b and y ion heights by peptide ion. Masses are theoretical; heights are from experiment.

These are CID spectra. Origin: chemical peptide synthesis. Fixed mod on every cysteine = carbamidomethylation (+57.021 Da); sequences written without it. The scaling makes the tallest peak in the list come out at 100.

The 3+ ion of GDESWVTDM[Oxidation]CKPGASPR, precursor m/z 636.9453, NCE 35
244.135 | 1 (y5++); 292.661 | 9 (y6++); 302.098 | 3 (b3+); 356.709 | 3 (y7++); 359.204 | 2 (y3+); 389.130 | 6 (b4+); 430.241 | 1 (y4+); 436.724 | 4 (y8++);
487.262 | 3 (y5+); 510.242 | 9 (y9++); 567.755 | 26 (y10++); 575.210 | 13 (b5+); 584.315 | 31 (y6+); 618.279 | 84 (y11++); 663.260 | 4 (b11++); 667.813 | 100 (y12++);
674.278 | 19 (b6+); 711.787 | 1 (b12++); 712.410 | 1 (y7+); 760.853 | 45 (y13++); 775.326 | 7 (b7+); 804.369 | 41 (y14++); 868.890 | 9 (y15++); 890.353 | 2 (b8+);
1197.419 | 1 (b10+); 1325.514 | 3 (b11+)

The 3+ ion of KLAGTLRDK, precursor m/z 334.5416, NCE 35
147.113 | 10 (y1+); 157.115 | 10 (b3++); 313.223 | 10 (b3+); 316.690 | 15 (y5++); 370.742 | 10 (b7++); 380.719 | 30 (y7++); 428.256 | 35 (b8++); 437.261 | 100 (y8++)

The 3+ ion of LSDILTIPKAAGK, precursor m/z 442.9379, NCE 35
173.608 | 5 (y4++); 201.123 | 11 (b2+); 286.182 | 2 (y6++); 316.150 | 2 (b3+); 342.724 | 1 (y7++); 393.248 | 2 (y8++); 429.234 | 2 (b4+); 449.790 | 8 (y9++);
506.332 | 11 (y10++); 563.845 | 100 (y11++); 571.356 | 9 (y6+); 607.361 | 39 (y12++); 684.440 | 1 (y7+); 785.488 | 2 (y8+)